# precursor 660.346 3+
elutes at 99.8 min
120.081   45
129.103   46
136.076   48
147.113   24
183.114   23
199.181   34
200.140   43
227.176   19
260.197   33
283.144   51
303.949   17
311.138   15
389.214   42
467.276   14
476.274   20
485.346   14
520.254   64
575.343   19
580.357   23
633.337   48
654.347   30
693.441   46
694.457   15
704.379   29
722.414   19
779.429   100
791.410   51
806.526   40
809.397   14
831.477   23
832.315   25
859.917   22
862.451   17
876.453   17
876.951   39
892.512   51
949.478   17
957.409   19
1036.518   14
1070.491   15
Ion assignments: immonium F (120.081) | y1-18 (129.103) | y1 (147.113) | a2 (200.140) | y2 (260.197) | y4 (476.274) | y5 (575.343) | prec-18^3 (654.347) | y6 (722.414) | y7 (779.429) | y16^2 (876.453) | y8 (892.512) | b9-17 (957.409) | b10-17 (1070.491)
Peptide: QVGNKTEC[+57.0215]GLLGFVTDLK
How sure: 0.90
Elemental formula: C86H143N23O28S | Calculated mass: 1978.0194 Da | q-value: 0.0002 | From protein: Plasma membrane calcium-transporting ATPase 4 (Atp2b4, Q6Q477) | Position in protein: 531-548 | Neutral mass: 1978.016 Da
Probable second peptide in the scan: YFDSFGDLSSASAIMGNAK [z=3] - b2 (311.138) | y4 (389.214) | y5 (520.254) | y6 (633.337) | y7 (704.379) | y8 (791.410) | b7 (832.315) | y9 (862.451) | y10 (949.478)

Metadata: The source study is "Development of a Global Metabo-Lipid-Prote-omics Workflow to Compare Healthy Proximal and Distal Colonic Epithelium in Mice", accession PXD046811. The analysed material came from Mus musculus. Sample details: genotype: wild type; health: healthy. Digested with trypsin. MS2 spectra: HCD, acquired on Q Exactive HF-X.